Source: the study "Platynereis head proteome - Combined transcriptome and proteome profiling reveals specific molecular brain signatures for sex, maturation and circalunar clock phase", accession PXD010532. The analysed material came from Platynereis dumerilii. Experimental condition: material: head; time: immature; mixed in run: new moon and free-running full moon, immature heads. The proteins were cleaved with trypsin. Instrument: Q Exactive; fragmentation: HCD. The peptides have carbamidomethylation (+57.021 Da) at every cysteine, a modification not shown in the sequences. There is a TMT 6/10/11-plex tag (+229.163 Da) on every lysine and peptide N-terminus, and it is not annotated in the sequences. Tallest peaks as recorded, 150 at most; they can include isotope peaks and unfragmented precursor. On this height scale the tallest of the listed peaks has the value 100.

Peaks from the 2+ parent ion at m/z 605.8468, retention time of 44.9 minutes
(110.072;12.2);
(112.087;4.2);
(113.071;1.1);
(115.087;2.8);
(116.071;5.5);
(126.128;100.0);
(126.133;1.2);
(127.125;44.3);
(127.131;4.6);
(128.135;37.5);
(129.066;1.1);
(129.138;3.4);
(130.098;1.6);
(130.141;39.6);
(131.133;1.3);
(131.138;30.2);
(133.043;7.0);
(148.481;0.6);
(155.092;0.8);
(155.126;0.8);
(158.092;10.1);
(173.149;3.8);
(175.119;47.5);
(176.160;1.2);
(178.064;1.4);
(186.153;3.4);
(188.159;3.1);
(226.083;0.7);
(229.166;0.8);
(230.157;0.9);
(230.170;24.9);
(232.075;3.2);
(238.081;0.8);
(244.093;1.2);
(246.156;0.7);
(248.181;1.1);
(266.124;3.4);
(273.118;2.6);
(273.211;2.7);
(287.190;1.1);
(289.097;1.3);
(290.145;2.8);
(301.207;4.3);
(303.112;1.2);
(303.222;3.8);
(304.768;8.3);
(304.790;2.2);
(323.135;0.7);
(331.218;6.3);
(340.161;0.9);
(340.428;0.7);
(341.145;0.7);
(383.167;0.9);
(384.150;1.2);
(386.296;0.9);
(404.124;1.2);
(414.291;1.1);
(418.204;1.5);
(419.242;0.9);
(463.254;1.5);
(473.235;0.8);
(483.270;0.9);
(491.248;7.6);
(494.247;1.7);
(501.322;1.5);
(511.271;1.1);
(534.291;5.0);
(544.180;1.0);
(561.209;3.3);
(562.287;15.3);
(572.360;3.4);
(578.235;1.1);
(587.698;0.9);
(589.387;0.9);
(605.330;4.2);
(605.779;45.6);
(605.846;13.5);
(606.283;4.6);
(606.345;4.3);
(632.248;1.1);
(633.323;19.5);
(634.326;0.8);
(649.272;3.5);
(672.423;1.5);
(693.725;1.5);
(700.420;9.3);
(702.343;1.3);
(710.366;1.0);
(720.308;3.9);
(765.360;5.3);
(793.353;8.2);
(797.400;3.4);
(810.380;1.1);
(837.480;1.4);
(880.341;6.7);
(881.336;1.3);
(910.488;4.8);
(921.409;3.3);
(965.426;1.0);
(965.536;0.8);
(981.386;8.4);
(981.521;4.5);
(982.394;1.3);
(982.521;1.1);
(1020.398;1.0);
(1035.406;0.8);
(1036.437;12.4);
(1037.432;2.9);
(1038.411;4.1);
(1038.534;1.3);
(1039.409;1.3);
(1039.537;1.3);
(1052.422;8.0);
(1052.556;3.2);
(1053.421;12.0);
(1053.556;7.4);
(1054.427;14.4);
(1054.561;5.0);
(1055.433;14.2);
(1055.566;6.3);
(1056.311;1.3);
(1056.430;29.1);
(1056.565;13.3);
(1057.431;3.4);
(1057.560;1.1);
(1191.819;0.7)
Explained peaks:
- 126.128: tag reporter
- 175.119: y1
- 127.125: tag reporter
- 130.141: tag reporter
- 128.135: tag reporter
- 131.138: tag reporter
- 230.170: whole tag
- 605.846: precursor++
- 110.072: imm H
- 158.092: y1-NH3
- 700.420: b5
- 910.488: y8
- 127.131: tag reporter
- 301.207: b1
- 606.345: precursor++ isotope
- 112.087: imm R-NH3
- 129.138: tag reporter
- 797.400: y7
- 572.360: b4
- 273.211: a1
- 494.247: y4-NH3
- 501.322: b3
- 672.423: a5
- 837.480: b6
- 131.133: tag reporter
- 126.133: tag reporter
- 414.291: b2
- 511.271: y4
- 710.366: y6
- 483.270: b7++
- 386.296: a2
- 419.242: b6++
- 965.536: b7
- 246.156: y2
Candidate: ALSAQHQAR, high
Elemental formula: C48[13C]4H88N17[15N]O15; Error: +0.8 ppm; Share of listed intensity explained: 52%; Bonds covered: 8 of 8; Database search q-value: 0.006; Measured neutral mass: 1209.679 Da; Residues the ladder does not order: none